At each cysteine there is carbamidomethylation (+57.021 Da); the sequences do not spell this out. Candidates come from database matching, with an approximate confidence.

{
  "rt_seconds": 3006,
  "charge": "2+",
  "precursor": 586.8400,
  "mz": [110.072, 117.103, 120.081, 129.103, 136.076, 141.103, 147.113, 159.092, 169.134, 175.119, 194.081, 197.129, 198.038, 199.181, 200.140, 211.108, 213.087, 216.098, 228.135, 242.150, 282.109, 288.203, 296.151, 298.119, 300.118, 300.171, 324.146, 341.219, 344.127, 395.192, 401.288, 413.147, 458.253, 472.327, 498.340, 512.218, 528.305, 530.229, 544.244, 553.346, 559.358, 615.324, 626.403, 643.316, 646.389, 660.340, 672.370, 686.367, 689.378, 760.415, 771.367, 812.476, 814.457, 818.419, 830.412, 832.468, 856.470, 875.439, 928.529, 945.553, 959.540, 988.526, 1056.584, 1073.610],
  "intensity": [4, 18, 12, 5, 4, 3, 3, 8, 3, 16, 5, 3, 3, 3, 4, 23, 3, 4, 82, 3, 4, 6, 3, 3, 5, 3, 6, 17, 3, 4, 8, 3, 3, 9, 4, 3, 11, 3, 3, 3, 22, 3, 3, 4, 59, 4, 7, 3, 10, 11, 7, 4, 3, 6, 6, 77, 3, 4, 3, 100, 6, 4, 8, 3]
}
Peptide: VQLWSSALLR
Reliability: very likely
Modifications: none
Molecular formula: C54H89N15O14
Mass error: -5.0 ppm
Share of listed intensity explained: 69%
Source protein: MAU2 chromatid cohesion factor homolog (MAU2, Q9Y6X3)
Residues: 537-546
Protein's organism: Homo sapiens
Observed mass: 1171.665 Da
Stretches of unproven order: none
Ions assigned: 159.09 = immonium W; 175.12 = y_1; 200.14 = a_2; 211.11 = b_2-NH3; 228.14 = b_2; 242.15 = internal-QL; 288.20 = y_2; 300.17 = internal-LW; 341.22 = b_3; 401.29 = y_3; 472.33 = y_4; 528.31 = y_9-H2O++; 559.36 = y_5; 646.39 = y_6; 814.46 = y_7-H2O; 832.47 = y_7; 928.53 = y_8-NH3; 945.55 = y_8; 1056.58 = y_9-NH3; 1073.61 = y_9

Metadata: Sample: Homo sapiens. Fragmentation technique: HCD.